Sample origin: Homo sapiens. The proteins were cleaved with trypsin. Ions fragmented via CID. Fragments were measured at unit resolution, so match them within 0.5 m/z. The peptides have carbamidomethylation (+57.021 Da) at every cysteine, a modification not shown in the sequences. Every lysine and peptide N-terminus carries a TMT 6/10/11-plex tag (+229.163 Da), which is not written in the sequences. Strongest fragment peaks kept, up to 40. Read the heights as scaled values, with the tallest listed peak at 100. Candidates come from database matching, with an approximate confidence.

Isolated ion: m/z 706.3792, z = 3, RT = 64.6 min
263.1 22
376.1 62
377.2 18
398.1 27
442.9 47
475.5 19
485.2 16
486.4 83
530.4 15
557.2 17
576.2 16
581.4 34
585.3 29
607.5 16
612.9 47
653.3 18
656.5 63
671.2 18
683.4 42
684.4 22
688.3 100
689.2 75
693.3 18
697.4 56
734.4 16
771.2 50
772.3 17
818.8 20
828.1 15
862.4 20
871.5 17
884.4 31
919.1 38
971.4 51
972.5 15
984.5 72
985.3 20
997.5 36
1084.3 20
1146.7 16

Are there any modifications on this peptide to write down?
No, there is none to report.

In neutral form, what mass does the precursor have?
Subtract 1.00728 from the m/z and multiply the result by 3: 2116.116 Da.

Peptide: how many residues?
Residues: 18.

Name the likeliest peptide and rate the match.
  EPTVDISPDTVGTLSLIM [0.99]

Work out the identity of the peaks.
y2	263.1
y3	376.1
y3 isotope	377.2
b7²⁺	486.4
b3	557.2
y5	576.2
b11-H2O²⁺	683.4
y7	734.4
b5 or b13²⁺	771.2
b14-H2O²⁺	818.8
b14²⁺	828.1
b15-H2O²⁺	862.4
b15²⁺	871.5
b6	884.4
b16-H2O²⁺	919.1
b7	971.4
b7 isotope	972.5
b17²⁺	984.5
y11	1146.7